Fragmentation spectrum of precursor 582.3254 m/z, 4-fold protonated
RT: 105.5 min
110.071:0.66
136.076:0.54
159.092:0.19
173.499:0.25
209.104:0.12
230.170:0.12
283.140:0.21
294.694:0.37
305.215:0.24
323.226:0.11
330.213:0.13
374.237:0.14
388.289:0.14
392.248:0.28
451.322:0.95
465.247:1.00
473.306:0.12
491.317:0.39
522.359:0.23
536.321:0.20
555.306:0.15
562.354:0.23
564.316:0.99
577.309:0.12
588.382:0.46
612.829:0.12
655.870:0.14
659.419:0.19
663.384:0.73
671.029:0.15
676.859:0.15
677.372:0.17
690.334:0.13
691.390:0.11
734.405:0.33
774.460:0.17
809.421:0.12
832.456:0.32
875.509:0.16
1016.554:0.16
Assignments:
ion	m/z
b1	465.247
b2	564.316
y1	451.322
b3	663.384
H immonium	110.071
y2	588.382
y2²⁺	294.694
y12²⁺	832.456
tag ion	305.215
int PGQ	283.140
a2	536.321
W immonium	159.092
y3	774.460
y4	875.509
b7	1016.554
y12³⁺	555.306
b10²⁺	676.859
y8²⁺	655.870
b8²⁺	577.309
int AH	209.104
b9²⁺	612.829
y9²⁺	691.390
Candidates, best first: {"[TMTpro]-C[Carbamidomethyl]VVPGQAHAQVTWHK[TMTpro]": "99%"}
Bond coverage: 12 of 14; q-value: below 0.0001; Observed mass: 2325.272 Da

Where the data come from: The sample analysed here came from Mus musculus. The proteins had been digested by trypsin. Tandem mass spectra were obtained on Orbitrap Fusion by means of HCD fragmentation.